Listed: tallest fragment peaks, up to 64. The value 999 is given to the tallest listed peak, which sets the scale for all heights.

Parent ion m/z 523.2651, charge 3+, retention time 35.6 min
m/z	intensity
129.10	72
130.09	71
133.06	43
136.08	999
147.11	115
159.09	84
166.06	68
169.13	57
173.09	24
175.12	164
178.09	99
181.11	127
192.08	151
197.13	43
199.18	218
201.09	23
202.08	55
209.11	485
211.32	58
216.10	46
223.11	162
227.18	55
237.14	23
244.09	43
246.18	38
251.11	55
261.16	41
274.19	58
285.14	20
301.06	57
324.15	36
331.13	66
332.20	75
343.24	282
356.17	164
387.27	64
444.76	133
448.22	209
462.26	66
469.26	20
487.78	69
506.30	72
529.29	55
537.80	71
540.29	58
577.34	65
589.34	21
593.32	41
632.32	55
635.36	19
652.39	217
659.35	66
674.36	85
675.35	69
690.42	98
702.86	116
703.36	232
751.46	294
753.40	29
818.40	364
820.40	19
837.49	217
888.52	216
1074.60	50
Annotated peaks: y1 (175.12), y2 (274.19), y3 (387.27), y5 (652.39), y6 (751.46), y7 (888.52), y7++ (444.76), y8 (1074.60), y8++ (537.80), y10++ (659.35), y11++ (702.86), y5-NH3 (635.36), y8-NH3++ (529.29), y9-H2O++ (593.32), a2 (223.11), internal SNE (331.13), imm(Y) (136.08), imm(W) (159.09)
Proposed sequence: YSNEWHVQHLVR (firm, 99%)
Elemental formula: C71H102N22O19
Calculated monoisotopic mass: 1566.7692 Da
Precursor mass error: +2.7 ppm
Matched intensity: 40%
Cleavages seen: 9 of 11
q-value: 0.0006
Source protein: CcoO, cytochrome c oxidase, cbb3-type, subunit II (ccoO, Q57EZ8)
Protein positions: 119-130
Measured neutral mass: 1566.773 Da

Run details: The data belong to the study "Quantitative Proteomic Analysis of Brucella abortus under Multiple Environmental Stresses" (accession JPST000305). This one is from Brucella abortus. Recorded for this sample: strain: 104-M; material: cells. Enzyme used for proteolysis: trypsin. The data come from Q Exactive.